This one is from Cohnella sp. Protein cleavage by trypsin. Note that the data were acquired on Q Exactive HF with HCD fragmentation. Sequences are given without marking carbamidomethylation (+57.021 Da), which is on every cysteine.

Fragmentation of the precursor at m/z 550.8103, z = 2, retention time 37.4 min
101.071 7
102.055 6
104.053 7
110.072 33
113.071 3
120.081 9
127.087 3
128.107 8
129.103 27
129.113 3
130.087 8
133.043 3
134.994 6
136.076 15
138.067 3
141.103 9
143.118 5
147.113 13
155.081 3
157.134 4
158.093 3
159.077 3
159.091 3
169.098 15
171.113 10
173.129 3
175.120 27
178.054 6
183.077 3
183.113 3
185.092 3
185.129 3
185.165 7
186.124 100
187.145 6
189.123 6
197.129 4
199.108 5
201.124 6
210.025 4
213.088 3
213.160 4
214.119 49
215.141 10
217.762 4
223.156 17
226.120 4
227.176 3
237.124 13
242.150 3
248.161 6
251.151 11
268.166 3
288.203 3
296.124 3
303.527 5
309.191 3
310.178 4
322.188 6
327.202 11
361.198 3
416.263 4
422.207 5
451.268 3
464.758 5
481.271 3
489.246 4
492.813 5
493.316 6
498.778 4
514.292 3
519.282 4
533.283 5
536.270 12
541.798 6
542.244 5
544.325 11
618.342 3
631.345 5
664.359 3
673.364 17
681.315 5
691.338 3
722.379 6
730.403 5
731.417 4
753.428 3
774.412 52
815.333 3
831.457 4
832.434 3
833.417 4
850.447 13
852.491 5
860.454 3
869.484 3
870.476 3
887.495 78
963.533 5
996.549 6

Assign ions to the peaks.
| m/z | ion |
|---|---|
| 101.071 | Imm-Q |
| 102.055 | Imm-E |
| 129.113 | Imm-R |
| 158.093 | y1-NH3 |
| 175.120 | y1 |
| 185.165 | int(VL-CO) |
| 186.124 | a2 |
| 187.145 | int(LT-CO) |
| 197.129 | int(LT-H2O) |
| 213.160 | int(VL) |
| 214.119 | b2 |
| 215.141 | int(LT) |
| 242.150 | int(QI) |
| 288.203 | y2 |
| 309.191 | b3-H2O |
| 310.178 | b3-NH3 |
| 327.202 | b3 |
| 416.263 | y3 |
| 541.798 | p-H2O^2 |
| 544.325 | y4 |
| 673.364 | y5 |
| 774.412 | y6 |
| 869.484 | y7-H2O |
| 870.476 | y7-NH3 |
| 887.495 | y7 |

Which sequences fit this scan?
NVLTEQQIR [very strong, 99%]

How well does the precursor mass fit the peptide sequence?
Calculated m/z: 550.8066; error: +6.8 ppm.

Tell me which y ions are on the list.
y1, y2, y3, y4, y5, y6 and y7.

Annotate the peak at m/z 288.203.
The annotation at m/z 288.203 is y2, which stands for the last 2 residues (IR), charge 1+.